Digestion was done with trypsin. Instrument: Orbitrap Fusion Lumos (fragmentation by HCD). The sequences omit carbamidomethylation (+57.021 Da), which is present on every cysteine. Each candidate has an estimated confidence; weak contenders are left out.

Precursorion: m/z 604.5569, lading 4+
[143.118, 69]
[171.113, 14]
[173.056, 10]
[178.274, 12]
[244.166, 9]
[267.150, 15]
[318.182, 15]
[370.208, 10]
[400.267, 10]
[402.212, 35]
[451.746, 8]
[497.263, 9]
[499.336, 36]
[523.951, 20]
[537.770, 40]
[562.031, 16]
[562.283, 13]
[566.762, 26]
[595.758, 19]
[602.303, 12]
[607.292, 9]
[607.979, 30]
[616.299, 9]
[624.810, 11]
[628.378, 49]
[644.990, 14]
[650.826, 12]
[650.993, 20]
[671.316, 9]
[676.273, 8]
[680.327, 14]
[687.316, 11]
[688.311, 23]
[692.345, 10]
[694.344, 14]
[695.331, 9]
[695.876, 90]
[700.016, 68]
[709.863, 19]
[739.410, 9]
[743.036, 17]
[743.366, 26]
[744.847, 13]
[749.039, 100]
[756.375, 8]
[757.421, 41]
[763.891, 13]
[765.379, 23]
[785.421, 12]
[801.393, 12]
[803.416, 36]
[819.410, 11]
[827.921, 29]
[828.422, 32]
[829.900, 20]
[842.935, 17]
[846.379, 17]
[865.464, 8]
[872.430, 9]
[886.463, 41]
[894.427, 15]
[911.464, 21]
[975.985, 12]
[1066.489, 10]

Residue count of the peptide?
Peptide length = 20 residues.

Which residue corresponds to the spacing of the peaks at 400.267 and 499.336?
With a residue mass of 99.068, valine (V) matches the gap of 99.069.

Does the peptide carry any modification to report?
No modification to report.

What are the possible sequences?
GLFFEHDLRGQTQEEEVRPK
Conf.: near certain, 99%
Lower-ranked matches: n/a

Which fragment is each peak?
a2: 143.118
b2: 171.113
y2: 244.166
b3: 318.182
y6-H2O 2+: 370.208
y3: 400.267
y4: 499.336
y13 3+: 523.951
y18 4+: 562.031
y18 4+ M+1: 562.283
y15 3+: 607.979
y5: 628.378
b11 2+: 650.826
y16 3+: 650.993
b12-H2O 2+: 692.345
y17 3+: 700.016
y6-H2O: 739.410
y18 3+: 749.039
b13-H2O 2+: 756.375
y6: 757.421
b13 2+: 765.379
y13 2+: 785.421
b14 2+: 829.900
y14 2+: 842.935
b7: 846.379
y7: 886.463
b15 2+: 894.427
y15 2+: 911.464
y16 2+: 975.985